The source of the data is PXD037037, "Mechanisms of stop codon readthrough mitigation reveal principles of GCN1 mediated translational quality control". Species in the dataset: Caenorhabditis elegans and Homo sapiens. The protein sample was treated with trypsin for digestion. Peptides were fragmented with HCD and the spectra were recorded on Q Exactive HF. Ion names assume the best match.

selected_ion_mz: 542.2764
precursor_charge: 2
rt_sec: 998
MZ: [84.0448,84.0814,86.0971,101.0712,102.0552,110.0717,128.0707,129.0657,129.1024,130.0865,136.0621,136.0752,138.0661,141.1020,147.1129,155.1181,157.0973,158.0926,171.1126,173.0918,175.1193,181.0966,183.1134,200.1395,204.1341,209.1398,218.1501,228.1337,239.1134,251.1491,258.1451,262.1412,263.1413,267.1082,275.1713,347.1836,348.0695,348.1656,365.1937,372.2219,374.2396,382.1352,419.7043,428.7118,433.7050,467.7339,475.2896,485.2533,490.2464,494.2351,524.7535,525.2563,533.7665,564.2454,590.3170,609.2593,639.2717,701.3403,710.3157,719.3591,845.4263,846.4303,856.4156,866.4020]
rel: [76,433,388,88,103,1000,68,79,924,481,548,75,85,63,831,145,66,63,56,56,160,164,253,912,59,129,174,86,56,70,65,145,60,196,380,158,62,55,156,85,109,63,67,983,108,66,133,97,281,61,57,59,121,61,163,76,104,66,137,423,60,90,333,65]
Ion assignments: 110.07 = imm H | 428.71 = y8^2 | 129.10 = y1-H2O | 200.14 = a2 | 147.11 = y1 | 130.09 = y1-NH3 | 84.08 = imm K-NH3 | 719.36 = y7 | 86.10 = imm L/I | 275.17 = y3 | 856.42 = y8 | 267.11 = internal HE | 218.15 = y2 | 590.32 = y6 | 347.18 = b3-H2O | 365.19 = b3 | 710.32 = b6 | 475.29 = y5 | 533.77 = prec-NH3^2 | 374.24 = y4 | 433.71 = b8^2 | 102.06 = imm E | 485.25 = y9^2 | 101.07 = internal GA-CO | 228.13 = b2 | 129.07 = internal GA | 84.04 = imm E-H2O | 609.26 = b5 | 251.15 = internal LH | 419.70 = y8-H2O^2 | 157.10 = internal VG | 701.34 = y7-H2O | 258.15 = y3-NH3 | 866.40 = b8 | 382.14 = internal HED | 494.24 = b4 | 239.11 = internal HE-CO | 348.17 = b3-NH3
Proposed peptide: NLHEDTVGAK
ID confidence: very strong
Chemical formula: C45H74N14O17 | Calculated monoisotopic mass: 1082.5356 Da | Explained intensity: 76% | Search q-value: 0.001 | Protein match: Phosphoprotein (C05C12.5, Q17648) | Location: 31-40 | Precursor neutral mass: 1082.538 Da